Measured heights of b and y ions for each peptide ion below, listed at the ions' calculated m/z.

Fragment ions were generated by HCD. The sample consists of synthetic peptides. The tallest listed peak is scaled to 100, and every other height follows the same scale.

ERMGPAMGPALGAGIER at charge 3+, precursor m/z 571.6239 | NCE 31
pk 175.119 7 (y1) | pk 286.151 1 (b2) | pk 304.162 2 (y2) | pk 321.655 2 (b6^2+) | pk 358.208 1 (y7^2+) | pk 387.175 2 (b7^2+) | pk 415.686 8 (b8^2+) | pk 417.191 1 (b3) |
pk 417.246 2 (y3) | pk 442.253 20 (y9^2+) | pk 464.212 8 (b9^2+) | pk 470.764 3 (y10^2+) | pk 474.267 17 (y4) | pk 499.731 6 (b10^2+) | pk 545.304 15 (y5) | pk 556.273 2 (b11^2+) |
pk 571.803 1 (y12^2+) | pk 584.784 2 (b12^2+) | pk 602.326 100 (y6) | pk 620.302 1 (b13^2+) | pk 642.303 18 (b6) | pk 715.410 31 (y7) | pk 773.343 14 (b7) | pk 786.447 14 (y8) |
pk 792.411 1 (y16^2+) | pk 830.365 34 (b8) | pk 883.500 11 (y9) | pk 940.521 7 (y10) | pk 998.455 16 (b10) | pk 1071.562 1 (y11) | pk 1111.539 1 (b11) | pk 1142.599 1 (y12) |
pk 1168.560 1 (b12)

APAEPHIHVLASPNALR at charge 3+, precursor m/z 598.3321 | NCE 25
pk 169.097 41 (b2) | pk 175.119 26 (y1) | pk 240.134 18 (b3) | pk 285.672 6 (y5^2+) | pk 329.188 8 (y6^2+) | pk 369.177 32 (b4) | pk 427.219 40 (b8^2+) | pk 476.754 48 (b9^2+) |
pk 533.296 37 (b10^2+) | pk 539.312 11 (y10^2+) | pk 568.814 20 (b11^2+) | pk 570.336 27 (y5) | pk 612.330 8 (b12^2+) | pk 657.368 24 (y6) | pk 664.383 11 (y12^2+) | pk 712.910 100 (y13^2+) |
pk 716.373 15 (b7) | pk 728.405 43 (y7) | pk 777.431 18 (y14^2+) | pk 812.950 86 (y15^2+) | pk 841.489 39 (y8) | pk 853.432 12 (b8) | pk 861.476 26 (y16^2+) | pk 940.557 12 (y9) |
pk 1077.616 11 (y10)

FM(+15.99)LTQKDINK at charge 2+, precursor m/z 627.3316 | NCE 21
pk 147.113 45 (y1) | pk 261.156 53 (y2) | pk 295.111 62 (b2) | pk 374.240 93 (y3) | pk 408.195 26 (b3) | pk 480.280 9 (y8^2+) | pk 489.267 10 (y4) | pk 509.243 9 (b4) |
pk 553.797 33 (y9^2+) | pk 554.279 11 (b9^2+) | pk 617.362 11 (y5) | pk 745.420 13 (y6) | pk 846.468 45 (y7) | pk 880.423 75 (b7) | pk 959.552 100 (y8) | pk 993.507 42 (b8) |
pk 1107.550 29 (b9)

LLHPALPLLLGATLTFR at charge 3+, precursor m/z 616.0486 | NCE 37
pk 175.119 11 (y1) | pk 227.175 3 (b2) | pk 322.187 4 (y2) | pk 364.234 25 (b3) | pk 371.734 15 (b7^2+) | pk 423.235 12 (y3) | pk 428.276 4 (b8^2+) | pk 461.287 1 (b4) |
pk 484.818 3 (b9^2+) | pk 532.324 11 (b5) | pk 536.319 13 (y4) | pk 605.390 5 (b12^2+) | pk 637.367 21 (y5) | pk 645.408 52 (b6) | pk 708.404 15 (y6) | pk 742.461 7 (b7) |
pk 765.425 100 (y7) | pk 855.545 46 (b8) | pk 878.509 32 (y8) | pk 968.629 23 (b9) | pk 991.594 6 (y9) | pk 1201.730 1 (y11)

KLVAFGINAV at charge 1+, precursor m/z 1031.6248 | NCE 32
pk 242.186 6 (b2) | pk 303.166 10 (y3) | pk 341.255 27 (b3) | pk 412.292 47 (b4) | pk 559.360 72 (b5) | pk 616.382 52 (b6) | pk 620.340 18 (y6) | pk 691.377 12 (y7) |
pk 729.466 100 (b7) | pk 790.446 3 (y8) | pk 843.509 39 (b8) | pk 914.546 48 (b9)

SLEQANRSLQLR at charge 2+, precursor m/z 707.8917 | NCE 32
pk 175.119 72 (y1) | pk 201.123 32 (b2) | pk 288.203 15 (y2) | pk 330.166 12 (b3) | pk 416.262 11 (y3) | pk 458.225 10 (b4) | pk 479.283 3 (y8^2+) | pk 529.262 7 (b5) |
pk 529.346 9 (y4) | pk 543.312 100 (y9^2+) | pk 564.294 3 (b10^2+) | pk 607.834 7 (y10^2+) | pk 616.378 29 (y5) | pk 664.376 3 (y11^2+) | pk 799.406 15 (b7) | pk 886.438 10 (b8) |
pk 999.522 24 (b9) | pk 1127.580 29 (b10) | pk 1240.664 40 (b11)

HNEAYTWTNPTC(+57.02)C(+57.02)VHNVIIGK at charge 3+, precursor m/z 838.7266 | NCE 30
pk 147.113 24 (y1) | pk 204.134 100 (y2) | pk 252.109 63 (b2) | pk 317.218 69 (y3) | pk 381.152 20 (b3) | pk 390.740 10 (y7^2+) | pk 430.302 30 (y4) | pk 440.274 2 (y8^2+) |
pk 451.693 4 (b7^2+) | pk 452.189 28 (b4) | pk 502.217 4 (b8^2+) | pk 529.371 8 (y5) | pk 600.305 11 (y10^2+) | pk 615.252 39 (b5) | pk 643.414 23 (y6) | pk 650.829 3 (y11^2+) |
pk 699.355 89 (y12^2+) | pk 716.300 55 (b6) | pk 756.377 20 (y13^2+) | pk 780.473 31 (y7) | pk 806.900 16 (y14^2+) | pk 879.541 12 (y8) | pk 899.940 14 (y15^2+) | pk 902.379 28 (b7) |
pk 936.383 14 (b15^2+) | pk 950.464 12 (y16^2+) | pk 993.404 27 (b16^2+) | pk 1003.427 21 (b8) | pk 1039.572 20 (y9) | pk 1042.939 43 (b17^2+) | pk 1067.514 9 (y18^2+) | pk 1099.481 43 (b18^2+) |
pk 1117.470 56 (b9) | pk 1132.035 13 (y19^2+) | pk 1156.023 16 (b19^2+) | pk 1184.534 8 (b20^2+) | pk 1189.057 12 (y20^2+) | pk 1199.602 28 (y10) | pk 1300.650 13 (y11) | pk 1397.703 43 (y12) |
pk 1511.746 9 (y13) | pk 1612.793 3 (y14)

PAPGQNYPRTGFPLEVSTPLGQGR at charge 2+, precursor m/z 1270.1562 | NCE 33
pk 169.097 14 (b2) | pk 175.119 39 (y1) | pk 232.140 20 (y2) | pk 417.220 22 (y4) | pk 627.357 78 (y6) | pk 815.437 21 (y8) | pk 906.492 32 (y17^2+) | pk 914.505 100 (y9) |
pk 981.490 23 (b9) | pk 988.023 22 (y18^2+) | pk 1090.560 15 (b21^2+) | pk 1109.074 15 (y20^2+) | pk 1139.559 20 (b11) | pk 1186.111 34 (y22^2+) | pk 1253.685 74 (y12) | pk 1286.628 17 (b12) |
pk 1457.775 22 (y14) | pk 1558.822 18 (y15) | pk 1625.807 38 (b15) | pk 1912.955 16 (b18)

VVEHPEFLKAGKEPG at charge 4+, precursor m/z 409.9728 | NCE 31
pk 173.092 100 (y2) | pk 199.144 7 (b2) | pk 244.129 3 (y5^2+) | pk 279.648 3 (y6^2+) | pk 302.135 5 (y3) | pk 343.695 10 (y7^2+) | pk 391.549 15 (y11^3+) | pk 400.237 4 (y8^2+) |
pk 430.230 3 (y4) | pk 437.235 39 (y12^3+) | pk 465.246 3 (b4) | pk 473.771 8 (y9^2+) | pk 480.249 10 (y13^3+) | pk 487.251 23 (y5) | pk 488.933 3 (b13^3+) | pk 513.272 37 (y14^3+) |
pk 538.293 4 (y10^2+) | pk 558.288 24 (y6) | pk 586.819 73 (y11^2+) | pk 655.349 23 (y12^2+) | pk 668.375 6 (b12^2+) | pk 686.383 17 (y7) | pk 719.870 3 (y13^2+) | pk 946.536 5 (y9)

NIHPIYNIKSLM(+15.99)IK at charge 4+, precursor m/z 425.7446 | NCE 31
pk 147.113 67 (y1) | pk 228.134 5 (b2) | pk 260.197 46 (y2) | pk 365.193 6 (b3) | pk 368.225 38 (y6^2+) | pk 407.232 35 (y3) | pk 424.767 29 (y7^2+) | pk 445.928 5 (y11^3+) |
pk 481.789 74 (y8^2+) | pk 491.615 22 (y12^3+) | pk 520.316 5 (y4) | pk 563.320 37 (y9^2+) | pk 575.330 6 (b5) | pk 607.348 100 (y5) | pk 668.389 45 (y11^2+) | pk 735.443 52 (y6) |
pk 848.527 5 (y7)

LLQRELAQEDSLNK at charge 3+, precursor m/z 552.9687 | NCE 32
pk 147.113 79 (y1) | pk 227.175 32 (b2) | pk 261.156 45 (y2) | pk 320.692 11 (b5^2+) | pk 374.240 10 (y3) | pk 377.235 7 (b6^2+) | pk 417.204 9 (y7^2+) | pk 461.272 35 (y4) |
pk 511.335 10 (b4) | pk 576.299 49 (y5) | pk 640.378 33 (b5) | pk 651.836 19 (y11^2+) | pk 705.341 52 (y6) | pk 715.865 100 (y12^2+) | pk 753.462 33 (b6) | pk 772.407 56 (y13^2+) |
pk 824.499 36 (b7) | pk 833.400 28 (y7) | pk 904.437 19 (y8)